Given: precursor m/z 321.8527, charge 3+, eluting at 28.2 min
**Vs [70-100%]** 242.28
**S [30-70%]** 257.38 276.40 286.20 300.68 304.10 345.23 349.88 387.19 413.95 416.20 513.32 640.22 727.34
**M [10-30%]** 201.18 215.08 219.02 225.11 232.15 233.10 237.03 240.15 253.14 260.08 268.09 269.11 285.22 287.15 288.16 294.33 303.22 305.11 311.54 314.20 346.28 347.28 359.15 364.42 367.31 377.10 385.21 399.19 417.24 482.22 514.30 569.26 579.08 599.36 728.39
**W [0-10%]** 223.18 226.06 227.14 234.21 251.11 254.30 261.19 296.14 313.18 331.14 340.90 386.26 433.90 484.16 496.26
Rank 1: M[+15.9949]VGFPLRK, near certain
Modifications: oxidation on M1
Theoretical neutral mass: 962.5372 Da
Intensity explained: 22%
Bonds covered: 5 of 7
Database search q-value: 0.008
Taxon: Bacillus subtilis
Observed mass: 962.536 Da
Residues whose order the peaks leave open: M1-V2, R7-K8
Marked peaks: 219.02 a2, 257.38 y4(2+), 303.22 y2, 304.10 b3, 331.14 b6(2+) or y5(2+), 359.15 y6(2+), 416.20 y3, 417.24 y3 M+1, 513.32 y4, 514.30 y4 M+1

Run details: Sample from Bacillus subtilis subsp. subtilis NCIB 3610 = ATCC 6051 = DSM 10. Sample conditions: strain: NCIB 3610; material: pellicle biofilm cells; time: 28 h. Enzymatic digestion was performed using trypsin. The data were collected using HCD fragmentation. Expect fragment mass errors of up to 0.5 m/z.